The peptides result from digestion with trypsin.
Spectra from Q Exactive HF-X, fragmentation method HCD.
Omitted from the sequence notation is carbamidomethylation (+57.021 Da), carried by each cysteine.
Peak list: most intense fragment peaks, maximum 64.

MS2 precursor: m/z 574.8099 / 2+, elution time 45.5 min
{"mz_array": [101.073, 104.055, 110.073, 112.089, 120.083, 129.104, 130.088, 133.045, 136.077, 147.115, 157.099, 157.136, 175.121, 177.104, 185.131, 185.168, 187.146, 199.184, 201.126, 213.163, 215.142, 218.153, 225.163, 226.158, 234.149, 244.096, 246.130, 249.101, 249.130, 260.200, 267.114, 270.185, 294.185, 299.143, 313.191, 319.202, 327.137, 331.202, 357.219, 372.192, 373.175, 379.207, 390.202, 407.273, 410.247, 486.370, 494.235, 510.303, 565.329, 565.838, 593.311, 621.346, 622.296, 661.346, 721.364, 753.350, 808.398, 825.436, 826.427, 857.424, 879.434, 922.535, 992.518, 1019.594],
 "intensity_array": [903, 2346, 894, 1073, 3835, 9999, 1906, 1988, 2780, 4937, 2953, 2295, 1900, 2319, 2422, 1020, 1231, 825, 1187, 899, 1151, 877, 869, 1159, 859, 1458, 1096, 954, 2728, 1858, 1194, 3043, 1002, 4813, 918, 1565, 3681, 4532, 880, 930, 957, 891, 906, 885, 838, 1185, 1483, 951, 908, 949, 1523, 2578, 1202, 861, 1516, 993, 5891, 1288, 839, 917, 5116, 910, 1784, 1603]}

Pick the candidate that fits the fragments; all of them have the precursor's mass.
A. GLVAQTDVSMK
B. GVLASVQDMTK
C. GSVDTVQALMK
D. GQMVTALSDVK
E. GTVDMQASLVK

GVLASVQDMTK, labeled B. Matched ions (b and y): 4 for A, 10 for B, 1 for C, 1 for D and 2 for E.

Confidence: confident
Labelled peaks:
| m/z | ion |
|---|---|
| 147.115 | y1+ |
| 379.207 | y3+ |
| 494.235 | y4+ |
| 622.296 | y5+ |
| 721.364 | y6+ |
| 808.398 | y7+ |
| 879.434 | y8+ |
| 992.518 | y9+ |
| 157.099 | b2+ |
| 270.185 | b3+ |
| 130.088 | y1-NH3+ |
| 410.247 | b5-H2O+ |
| 129.104 | a2+ |
| 101.073 | Imm-Q |
| 104.055 | Imm-M |